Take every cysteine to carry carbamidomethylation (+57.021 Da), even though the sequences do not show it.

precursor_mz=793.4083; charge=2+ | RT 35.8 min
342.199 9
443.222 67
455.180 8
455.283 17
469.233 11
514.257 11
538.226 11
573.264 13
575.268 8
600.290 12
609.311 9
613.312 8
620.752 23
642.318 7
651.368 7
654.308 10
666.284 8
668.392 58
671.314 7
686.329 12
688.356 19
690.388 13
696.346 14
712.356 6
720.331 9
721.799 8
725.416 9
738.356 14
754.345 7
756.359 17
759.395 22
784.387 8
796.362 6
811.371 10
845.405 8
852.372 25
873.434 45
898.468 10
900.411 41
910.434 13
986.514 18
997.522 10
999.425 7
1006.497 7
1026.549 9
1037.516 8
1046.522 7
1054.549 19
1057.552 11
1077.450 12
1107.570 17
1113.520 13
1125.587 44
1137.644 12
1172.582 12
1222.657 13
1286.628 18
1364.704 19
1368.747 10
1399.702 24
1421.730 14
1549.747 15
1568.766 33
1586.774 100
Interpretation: SVLNDALNAINNAEK (prob. 99%)
Precursor error: -5.5 ppm
Bond coverage: 10 of 14
Protein: Ribosomal protein S8 (PDIGIT_LOCUS9574, A0A9W4UH76)
Organism: Periconia digitata
Observed mass: 1584.802 Da
Termini: one end was not made by the enzyme
Peak labels:
443.222 → y4-H2O
575.268 → y5
600.290 → b6
688.356 → y6
696.346 → b7-NH3
759.395 → y7
784.387 → prec-H2O^2+
873.434 → y8
898.468 → b9
986.514 → y9
1057.552 → y10
1107.570 → b11-H2O
1125.587 → b11
1172.582 → y11
1286.628 → y12
1399.702 → y13

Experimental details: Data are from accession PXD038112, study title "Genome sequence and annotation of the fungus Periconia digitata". Biological source: Periconia digitata. Sample conditions: strain: Y3 (CNCM I-4278); material: mycelium. The protease used was trypsin. The data come from timsTOF Pro.